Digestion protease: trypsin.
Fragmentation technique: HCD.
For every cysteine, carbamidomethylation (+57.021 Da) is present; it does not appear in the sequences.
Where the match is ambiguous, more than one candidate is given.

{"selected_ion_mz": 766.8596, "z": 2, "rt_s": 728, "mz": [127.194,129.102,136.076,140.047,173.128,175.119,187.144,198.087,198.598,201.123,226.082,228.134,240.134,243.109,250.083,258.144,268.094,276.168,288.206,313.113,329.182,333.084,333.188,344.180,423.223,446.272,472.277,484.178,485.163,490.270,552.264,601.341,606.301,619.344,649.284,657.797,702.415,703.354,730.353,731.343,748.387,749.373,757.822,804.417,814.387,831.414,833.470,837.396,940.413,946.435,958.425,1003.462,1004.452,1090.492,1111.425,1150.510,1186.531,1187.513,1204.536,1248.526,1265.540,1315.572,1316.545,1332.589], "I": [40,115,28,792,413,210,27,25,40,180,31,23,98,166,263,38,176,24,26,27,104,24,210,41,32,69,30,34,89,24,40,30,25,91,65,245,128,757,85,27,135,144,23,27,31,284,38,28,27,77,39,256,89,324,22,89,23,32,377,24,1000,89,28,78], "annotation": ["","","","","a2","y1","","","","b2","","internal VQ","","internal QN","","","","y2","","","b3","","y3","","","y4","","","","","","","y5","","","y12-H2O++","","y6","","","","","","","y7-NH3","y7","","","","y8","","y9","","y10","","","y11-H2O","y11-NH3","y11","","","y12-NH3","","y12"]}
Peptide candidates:
#1 TVQNSGDQPCLGTR | almost certain, 99%
PTMs: only the fixed ones
Theoretical neutral mass: 1531.7049 Da
Explained intensity: 49%
Bonds covered: 12 of 13
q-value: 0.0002
Measured neutral mass: 1531.705 Da
Order not fixed by the main ion series: T1-V2